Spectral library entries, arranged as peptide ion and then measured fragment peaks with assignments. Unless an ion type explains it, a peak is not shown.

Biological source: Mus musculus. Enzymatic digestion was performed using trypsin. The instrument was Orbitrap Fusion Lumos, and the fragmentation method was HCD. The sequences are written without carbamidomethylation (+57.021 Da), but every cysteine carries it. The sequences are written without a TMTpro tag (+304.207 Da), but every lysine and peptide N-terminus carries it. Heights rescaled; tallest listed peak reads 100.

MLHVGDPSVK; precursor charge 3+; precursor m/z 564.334
110.0714: 61 imm. H
305.2148: 22 cleaved tag
343.7027: 70 b3(2+)
433.3098: 35 y1-H2O
436.2553: 33 b1
451.3204: 48 y1
479.2614: 51 b6(2+)
532.3773: 22 y2-H2O
549.3400: 100 b2
637.4217: 23 y3
686.3995: 22 b3
734.4749: 66 y4
ID confidence: high, 99%

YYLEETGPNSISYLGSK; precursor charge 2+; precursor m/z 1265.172
468.2787: 100 b1
538.3582: 25 y2
595.3749: 62 y3
631.3411: 75 b2
708.4606: 37 y4
744.4265: 47 b3
873.4639: 37 b4
958.5509: 73 y6
1002.5151: 39 b5
ID confidence: high, 99%